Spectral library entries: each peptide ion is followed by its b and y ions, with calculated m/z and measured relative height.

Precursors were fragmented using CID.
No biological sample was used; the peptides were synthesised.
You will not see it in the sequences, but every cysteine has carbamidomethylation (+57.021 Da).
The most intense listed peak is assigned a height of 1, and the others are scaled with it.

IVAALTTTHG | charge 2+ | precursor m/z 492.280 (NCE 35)
870.468/0.03 = y9
771.461/1.00 = b8
700.362/0.15 = y7
670.413/0.01 = b7
629.325/0.23 = y6
569.366/0.06 = b6
516.241/0.32 = y5
468.318/0.19 = b5
454.764/0.21 = b9^2
415.194/0.11 = y4
386.203/0.02 = y8^2
355.234/0.11 = b4
314.146/0.03 = y3
284.197/0.09 = b3
213.160/0.28 = b2

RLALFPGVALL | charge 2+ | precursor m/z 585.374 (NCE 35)
1038.646/0.03 = b10
925.562/0.28 = b9
854.525/0.13 = b8
716.434/0.04 = y7
601.382/0.24 = b5
569.366/0.21 = y6
519.827/1.00 = b10^2
463.285/0.55 = b9^2
454.314/0.08 = b4
427.766/0.07 = b8^2
316.223/0.04 = y3
245.186/0.06 = y2

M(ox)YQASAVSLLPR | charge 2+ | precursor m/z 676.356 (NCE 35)
1204.668/0.02 = y11
1177.592/0.03 = b11
1080.539/0.82 = b10
1041.605/0.42 = y10
967.455/0.41 = b9
913.547/0.67 = y9
854.371/0.12 = b8
842.509/0.87 = y8
767.339/0.57 = b7
755.477/0.34 = y7
684.440/0.49 = y6
668.271/0.17 = b6
602.838/0.01 = y11^2
597.234/0.11 = b5
585.372/1.00 = y5
521.306/0.03 = y10^2
510.202/0.29 = b4
498.340/0.20 = y4
439.165/0.32 = b3
385.256/0.86 = y3
311.106/0.15 = b2
272.172/0.66 = y2

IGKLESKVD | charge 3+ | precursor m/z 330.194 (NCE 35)
448.240/0.01 = y4
438.245/1.00 = y8^2
428.269/0.01 = b8^2
409.735/0.02 = y7^2

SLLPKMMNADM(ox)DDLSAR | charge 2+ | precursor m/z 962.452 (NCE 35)
1610.697/0.08 = y14
1591.716/0.01 = b14
1513.644/0.01 = y13
1478.632/0.04 = b13
1385.549/0.11 = y12
1363.605/0.04 = b12
1254.509/0.08 = y11
1123.468/0.06 = y10
1101.543/0.07 = b10
1009.425/0.05 = y9
986.516/0.02 = b9
938.388/0.07 = y8
918.936/0.03 = y16^2
915.479/0.02 = b8
862.394/0.17 = y15^2
823.361/0.07 = y7
805.852/1.00 = y14^2
801.436/0.05 = b7
757.326/0.04 = y13^2
693.278/0.01 = y12^2
676.326/0.04 = y6
670.396/0.04 = b6
562.238/0.02 = y10^2
561.299/0.07 = y5
446.272/0.09 = y4
333.188/0.01 = y3

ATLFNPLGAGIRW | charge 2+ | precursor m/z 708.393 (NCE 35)
1243.695/0.04 = y11
1211.690/0.05 = b12
1130.611/0.17 = y10
1055.588/0.15 = b11
983.542/0.46 = y9
942.504/0.03 = b10
885.483/0.14 = b9
869.499/1.00 = y8
814.446/0.04 = b8
772.446/0.05 = y7
757.424/0.08 = b7
672.875/0.06 = y12^2
659.362/0.35 = y6
644.340/0.05 = b6
622.351/0.25 = y11^2
606.348/0.28 = b12^2
602.341/0.15 = y5
565.809/0.07 = y10^2
547.287/0.17 = b5
531.304/0.36 = y4
492.275/0.05 = y9^2
474.282/0.05 = y3
435.253/0.04 = y8^2
433.245/0.07 = b4
361.198/0.21 = y2
286.176/0.03 = b3

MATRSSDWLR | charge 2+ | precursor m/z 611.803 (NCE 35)
1048.488/0.13 = b9
1020.522/0.03 = y8
935.404/0.09 = b8
763.373/0.11 = y6
749.325/1.00 = b7
676.341/0.03 = y5
634.298/0.02 = b6
589.309/0.09 = y4
547.266/0.03 = b5
546.283/0.02 = y9^2
510.765/0.02 = y8^2
474.282/0.88 = y3
460.234/0.04 = b4
288.203/0.01 = y2
175.119/0.03 = y1

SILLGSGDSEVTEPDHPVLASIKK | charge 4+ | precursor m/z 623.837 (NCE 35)
1058.536/0.01 = b11
1033.524/0.03 = y20^2
961.497/0.01 = y18^2
959.468/0.05 = b10
875.473/0.01 = y16^2
831.957/0.01 = y15^2
767.435/0.10 = y14^2
764.741/1.00 = y22^3
727.046/0.44 = y21^3
717.901/0.15 = y13^2
689.352/0.80 = y20^3
670.344/0.10 = y19^3
667.377/0.05 = y12^2
641.334/0.04 = y18^3
602.856/0.21 = y11^2
571.345/0.03 = b6
511.959/0.05 = y14^3
484.313/0.01 = b5
478.937/0.03 = y13^3
428.287/0.02 = y8^2
427.292/0.07 = b4
314.207/0.09 = b3
201.123/0.04 = b2

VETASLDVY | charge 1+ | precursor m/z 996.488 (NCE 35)
815.415/1.00 = b8
768.377/0.07 = y7
716.346/0.38 = b7
667.330/0.02 = y6
601.319/0.11 = b6
596.293/0.03 = y5
488.235/0.09 = b5
401.203/0.02 = b4